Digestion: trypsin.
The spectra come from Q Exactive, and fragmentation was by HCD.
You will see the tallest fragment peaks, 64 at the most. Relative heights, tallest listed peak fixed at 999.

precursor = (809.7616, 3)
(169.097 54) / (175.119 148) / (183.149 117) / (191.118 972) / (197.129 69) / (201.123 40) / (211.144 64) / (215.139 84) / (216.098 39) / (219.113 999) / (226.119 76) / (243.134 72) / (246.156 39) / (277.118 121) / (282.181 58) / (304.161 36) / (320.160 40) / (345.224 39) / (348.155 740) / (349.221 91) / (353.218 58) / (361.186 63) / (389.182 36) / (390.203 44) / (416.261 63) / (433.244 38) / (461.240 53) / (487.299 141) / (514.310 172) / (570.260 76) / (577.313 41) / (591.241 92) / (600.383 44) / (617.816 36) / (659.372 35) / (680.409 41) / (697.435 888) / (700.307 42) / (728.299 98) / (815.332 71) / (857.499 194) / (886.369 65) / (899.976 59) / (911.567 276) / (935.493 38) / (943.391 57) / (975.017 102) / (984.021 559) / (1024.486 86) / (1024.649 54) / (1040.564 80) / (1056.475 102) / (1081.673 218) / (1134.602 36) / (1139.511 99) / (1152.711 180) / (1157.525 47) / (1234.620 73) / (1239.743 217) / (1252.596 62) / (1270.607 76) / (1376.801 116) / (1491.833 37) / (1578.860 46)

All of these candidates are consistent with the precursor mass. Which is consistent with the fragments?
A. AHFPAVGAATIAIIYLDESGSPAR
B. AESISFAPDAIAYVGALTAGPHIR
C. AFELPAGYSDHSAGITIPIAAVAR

C; AFELPAGYSDHSAGITIPIAAVAR. Matched fragment ions of the b and y series: 2 for A, 1 for B and 23 for C.

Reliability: 99%
Peak labels: 169.097 (int(PA)) | 175.119 (y1) | 183.149 (int(LP-CO)) | 191.118 (a2) | 197.129 (int(IT-H2O)) | 211.144 (int(LP)) | 215.139 (int(IT)) | 216.098 (int(SAG)) | 219.113 (b2) | 226.119 (int(PAG)) | 243.134 (int(EL)) | 246.156 (y2) | 277.118 (int(FE)) | 282.181 (int(LPA)) | 320.160 (a3) | 345.224 (y3) | 348.155 (b3) | 349.221 (y7^2+) | 353.218 (int(PIAA)) | 389.182 (int(PAGY)) | 390.203 (int(FEL)) | 416.261 (y4) | 433.244 (a4) | 461.240 (b4) | 487.299 (y5) | 591.241 (int(PAGYSD)) | 600.383 (y6) | 680.409 (y7-NH3) | 697.435 (y7) | 899.976 (y18^2+) | 911.567 (y9) | 935.493 (y19^2+) | 975.017 (y20-H2O^2+) | 984.021 (y20^2+) | 1024.649 (y10) | 1040.564 (y21^2+) | 1081.673 (y11) | 1152.711 (y12) | 1239.743 (y13) | 1376.801 (y14) | 1491.833 (y15) | 1578.860 (y16)